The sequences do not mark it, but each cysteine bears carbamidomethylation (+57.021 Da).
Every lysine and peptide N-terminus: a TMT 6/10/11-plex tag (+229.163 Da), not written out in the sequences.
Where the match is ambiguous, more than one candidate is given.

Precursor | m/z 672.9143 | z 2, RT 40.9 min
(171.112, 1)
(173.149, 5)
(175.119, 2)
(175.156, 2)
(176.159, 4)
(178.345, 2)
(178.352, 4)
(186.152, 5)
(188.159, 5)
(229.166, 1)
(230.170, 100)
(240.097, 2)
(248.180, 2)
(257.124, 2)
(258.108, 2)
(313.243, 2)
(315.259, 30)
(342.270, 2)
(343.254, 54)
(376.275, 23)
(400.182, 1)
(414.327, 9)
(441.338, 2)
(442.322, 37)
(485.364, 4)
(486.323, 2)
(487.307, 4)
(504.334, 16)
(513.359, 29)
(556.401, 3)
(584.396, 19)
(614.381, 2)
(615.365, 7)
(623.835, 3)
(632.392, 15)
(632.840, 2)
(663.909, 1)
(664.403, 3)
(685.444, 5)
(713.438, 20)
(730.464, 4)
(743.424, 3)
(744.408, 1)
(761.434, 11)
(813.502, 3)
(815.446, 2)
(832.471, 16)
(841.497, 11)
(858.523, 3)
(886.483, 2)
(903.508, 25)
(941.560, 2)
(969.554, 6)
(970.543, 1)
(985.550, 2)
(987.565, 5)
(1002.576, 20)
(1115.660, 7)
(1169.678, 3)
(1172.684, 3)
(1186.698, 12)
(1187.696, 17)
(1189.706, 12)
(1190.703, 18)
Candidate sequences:
  LVAAEQQK (0.99)
Modified residues: only the fixed ones; Explained intensity: 79%; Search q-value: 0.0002
Peak annotations:
* 376.28 = y1
* 504.33 = y2
* 632.39 = y3
* 761.43 = y4
* 832.47 = y5
* 903.51 = y6
* 1002.58 = y7
* 343.25 = b1
* 442.32 = b2
* 513.36 = b3
* 584.40 = b4
* 713.44 = b5
* 841.50 = b6
* 969.55 = b7
* 486.32 = y2-H2O
* 487.31 = y2-NH3
* 614.38 = y3-H2O
* 615.37 = y3-NH3
* 743.42 = y4-H2O
* 744.41 = y4-NH3
* 815.45 = y5-NH3
* 886.48 = y6-NH3
* 985.55 = y7-NH3
* 315.26 = a1
* 414.33 = a2
* 485.36 = a3
* 556.40 = a4
* 685.44 = a5
* 813.50 = a6
* 941.56 = a7
* 663.91 = precursor-H2O^2
* 664.40 = precursor-NH3^2
* 171.11 = int. VA
* 240.10 = int. EQ-H2O
* 257.12 = int. QQ
* 258.11 = int. EQ
* 400.18 = int. AAEQ
* 230.17 = intact tag

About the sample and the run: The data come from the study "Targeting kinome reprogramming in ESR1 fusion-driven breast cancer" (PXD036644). Species in the dataset: Homo sapiens and Mus musculus. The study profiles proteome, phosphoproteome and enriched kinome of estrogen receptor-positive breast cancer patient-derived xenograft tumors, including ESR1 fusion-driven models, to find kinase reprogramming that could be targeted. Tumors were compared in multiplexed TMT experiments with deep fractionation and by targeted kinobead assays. Experimental condition: material: patient-derived xenograft tumor; clinical group: ER-positive breast cancer; fraction: 04. The proteins underwent trypsin digestion. Spectra were acquired by HCD fragmentation; the instrument was LTQ Orbitrap.